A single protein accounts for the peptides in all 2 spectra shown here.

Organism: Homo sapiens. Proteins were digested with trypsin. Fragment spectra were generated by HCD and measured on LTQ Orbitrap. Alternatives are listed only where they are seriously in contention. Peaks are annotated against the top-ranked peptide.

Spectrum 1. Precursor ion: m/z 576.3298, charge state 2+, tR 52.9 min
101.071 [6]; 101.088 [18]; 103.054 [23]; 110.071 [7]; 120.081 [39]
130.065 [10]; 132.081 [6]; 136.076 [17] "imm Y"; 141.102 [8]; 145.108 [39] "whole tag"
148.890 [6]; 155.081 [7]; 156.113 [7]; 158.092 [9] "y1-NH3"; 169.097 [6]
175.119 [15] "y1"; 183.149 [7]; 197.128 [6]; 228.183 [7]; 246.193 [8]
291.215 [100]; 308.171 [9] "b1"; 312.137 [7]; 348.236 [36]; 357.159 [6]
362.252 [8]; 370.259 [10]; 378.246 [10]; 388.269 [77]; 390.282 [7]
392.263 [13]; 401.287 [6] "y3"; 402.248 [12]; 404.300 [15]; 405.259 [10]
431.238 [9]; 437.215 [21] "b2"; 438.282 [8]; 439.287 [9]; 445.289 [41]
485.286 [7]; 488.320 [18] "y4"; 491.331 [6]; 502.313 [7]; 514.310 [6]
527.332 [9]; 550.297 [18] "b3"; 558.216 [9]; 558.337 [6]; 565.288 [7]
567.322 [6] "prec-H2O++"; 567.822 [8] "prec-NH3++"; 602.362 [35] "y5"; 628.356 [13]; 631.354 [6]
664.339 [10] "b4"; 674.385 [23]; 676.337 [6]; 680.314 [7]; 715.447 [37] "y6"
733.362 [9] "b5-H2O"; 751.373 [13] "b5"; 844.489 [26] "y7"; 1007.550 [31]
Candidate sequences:
  [+144.1021]-YEINSLIR (confidence 99%)

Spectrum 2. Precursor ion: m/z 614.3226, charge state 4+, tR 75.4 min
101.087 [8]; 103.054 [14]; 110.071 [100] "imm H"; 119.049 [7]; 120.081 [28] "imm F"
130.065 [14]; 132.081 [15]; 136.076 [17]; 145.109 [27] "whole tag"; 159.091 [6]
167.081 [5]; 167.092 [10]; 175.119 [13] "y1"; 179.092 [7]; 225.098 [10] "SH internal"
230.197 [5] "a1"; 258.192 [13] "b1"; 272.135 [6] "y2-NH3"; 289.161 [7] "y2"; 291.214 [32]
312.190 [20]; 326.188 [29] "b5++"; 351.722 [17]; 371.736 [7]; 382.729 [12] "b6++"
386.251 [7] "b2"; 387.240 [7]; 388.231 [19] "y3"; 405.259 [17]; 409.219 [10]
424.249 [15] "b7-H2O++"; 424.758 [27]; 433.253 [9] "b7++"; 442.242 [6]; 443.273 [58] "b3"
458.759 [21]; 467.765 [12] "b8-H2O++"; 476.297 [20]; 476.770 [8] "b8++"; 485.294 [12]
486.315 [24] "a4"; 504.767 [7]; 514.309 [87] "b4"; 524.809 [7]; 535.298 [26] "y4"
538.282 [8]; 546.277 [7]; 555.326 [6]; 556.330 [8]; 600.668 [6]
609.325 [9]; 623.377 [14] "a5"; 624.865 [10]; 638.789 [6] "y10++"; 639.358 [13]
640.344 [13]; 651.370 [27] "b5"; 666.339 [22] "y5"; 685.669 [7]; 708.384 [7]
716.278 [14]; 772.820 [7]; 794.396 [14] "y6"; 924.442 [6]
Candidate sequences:
  [+144.1021]-LQGAHLTSILSHEEQMFVNR (confidence 99%)

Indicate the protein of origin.
Versican core protein (VCAN, P13611).